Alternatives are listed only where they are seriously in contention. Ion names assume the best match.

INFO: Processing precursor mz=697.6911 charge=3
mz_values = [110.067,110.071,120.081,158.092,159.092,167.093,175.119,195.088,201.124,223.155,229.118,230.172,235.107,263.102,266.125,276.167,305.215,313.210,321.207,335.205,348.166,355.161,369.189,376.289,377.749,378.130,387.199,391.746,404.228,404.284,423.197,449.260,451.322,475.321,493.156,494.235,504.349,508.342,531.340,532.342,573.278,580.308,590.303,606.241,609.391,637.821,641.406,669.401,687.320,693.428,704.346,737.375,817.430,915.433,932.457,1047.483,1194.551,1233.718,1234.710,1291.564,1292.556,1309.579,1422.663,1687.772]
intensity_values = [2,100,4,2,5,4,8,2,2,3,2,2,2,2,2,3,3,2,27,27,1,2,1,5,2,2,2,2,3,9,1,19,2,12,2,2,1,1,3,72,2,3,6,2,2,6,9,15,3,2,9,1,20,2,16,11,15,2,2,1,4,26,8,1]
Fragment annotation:
110.071 → imm H
120.081 → imm F
158.092 → y1-17
159.092 → imm W
167.093 → int. GH-28
175.119 → y1
195.088 → int. GH
201.124 → int. ID-28
229.118 → int. ID
235.107 → int. DF-28
263.102 → int. DF
266.125 → int. AGH
276.167 → y2
305.215 → whole tag
335.205 → b4^2
376.289 → a1
378.130 → int. DFD
387.199 → y3-17
391.746 → b5^2
404.228 → y3
404.284 → b1
423.197 → int. GHID
449.260 → b6^2
475.321 → b2
493.156 → int. DFDD
504.349 → a3
532.342 → b3
573.278 → y4-17
580.308 → b8^2
590.303 → y4
637.821 → b9^2
641.406 → a4
669.401 → b4
687.320 → y5-17
704.346 → y5
817.430 → y6
915.433 → y7-17
932.457 → y7
1047.483 → y8
1194.551 → y9
1291.564 → y10-18
1292.556 → y10-17
1309.579 → y10
1422.663 → y11
1687.772 → y14
Assignment: [TMTpro]-VAGHIDFDDLNWQTR
Estimated confidence: very strong
Chemical formula: C87[13C]7H140N24[15N]2O28
Calculated monoisotopic mass: 2090.0506 Da
Mass error: +0.4 ppm
Intensity explained: 88%
Bond coverage: 14 of 14
Neutral mass: 2090.051 Da
Specificity: one end was not made by the enzyme

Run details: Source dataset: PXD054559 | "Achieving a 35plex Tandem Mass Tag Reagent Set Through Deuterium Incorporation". Sample organism: Homo sapiens. The digestion used trypsin. For these spectra the fragmentation method was HCD.